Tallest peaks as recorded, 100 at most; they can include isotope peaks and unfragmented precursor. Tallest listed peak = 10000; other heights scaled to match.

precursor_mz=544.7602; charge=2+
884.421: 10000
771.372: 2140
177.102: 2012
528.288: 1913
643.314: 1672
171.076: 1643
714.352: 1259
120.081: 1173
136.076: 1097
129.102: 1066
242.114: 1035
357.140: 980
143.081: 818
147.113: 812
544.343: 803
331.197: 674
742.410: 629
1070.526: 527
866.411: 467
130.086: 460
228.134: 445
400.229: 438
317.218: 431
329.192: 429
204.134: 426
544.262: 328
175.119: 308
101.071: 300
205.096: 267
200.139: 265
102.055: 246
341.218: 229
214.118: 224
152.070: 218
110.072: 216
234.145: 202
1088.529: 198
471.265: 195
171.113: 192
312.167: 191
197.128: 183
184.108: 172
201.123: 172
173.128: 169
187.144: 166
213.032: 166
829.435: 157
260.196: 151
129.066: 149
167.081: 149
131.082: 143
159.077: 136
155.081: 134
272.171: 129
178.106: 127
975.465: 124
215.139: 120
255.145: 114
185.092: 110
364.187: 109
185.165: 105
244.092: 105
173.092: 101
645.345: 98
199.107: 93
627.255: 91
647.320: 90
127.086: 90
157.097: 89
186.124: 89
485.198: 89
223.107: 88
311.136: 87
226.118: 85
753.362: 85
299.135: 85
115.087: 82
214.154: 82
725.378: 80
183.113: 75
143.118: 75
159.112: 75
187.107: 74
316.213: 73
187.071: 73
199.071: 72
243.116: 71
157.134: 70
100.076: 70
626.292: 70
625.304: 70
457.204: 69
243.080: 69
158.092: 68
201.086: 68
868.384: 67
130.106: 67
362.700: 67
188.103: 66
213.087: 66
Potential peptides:
1. GFP[Oxidation]GADGAAGPR [high]
Theoretical neutral mass: 1087.5047 Da
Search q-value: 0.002
From protein: Chihuahua (col1a1a, Q6U1J5)
Residues: 478-489
Measured neutral mass: 1087.506 Da
Order taken from the database: G1-F2
Identified fragments: {"101.071": "internal-GA-CO", "115.087": "internal-AA-CO", "120.081": "immonium F", "127.086": "internal-GP-CO", "129.066": "internal-GA", "143.081": "internal-AA", "155.081": "internal-GP", "158.092": "y(1)-NH3", "159.077": "internal-AD-CO", "171.076": "internal-P[Oxidation]G", "175.119": "y(1)", "177.102": "a(2)", "178.106": "a(2) isotope", "187.071": "internal-AD", "205.096": "b(2)", "226.118": "internal-AGP", "242.114": "internal-P[Oxidation]GA", "243.116": "internal-P[Oxidation]GA isotope", "244.092": "internal-GAD", "255.145": "y(2)-NH3", "272.171": "y(2)", "312.167": "y(3)-NH3", "329.192": "y(3)", "357.140": "internal-P[Oxidation]GAD", "400.229": "y(4)", "471.265": "y(5)", "485.198": "internal-P[Oxidation]GADGA", "528.288": "y(6)", "625.304": "y(7)-H2O", "626.292": "y(7)-NH3", "643.314": "y(7)", "714.352": "y(8)", "753.362": "y(9)-H2O", "771.372": "y(9)", "866.411": "y(10)-H2O", "884.421": "y(10)"}

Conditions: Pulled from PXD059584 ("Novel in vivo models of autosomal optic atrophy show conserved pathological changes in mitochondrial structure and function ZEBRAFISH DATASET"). In terms of species, the sample is from Danio rerio. Sample details: material: larval heads. Digest: trypsin. Note that the instrument was Q Exactive. The peak lists were processed by MaxQuant, which moves fragments of known charge to their 1+ m/z.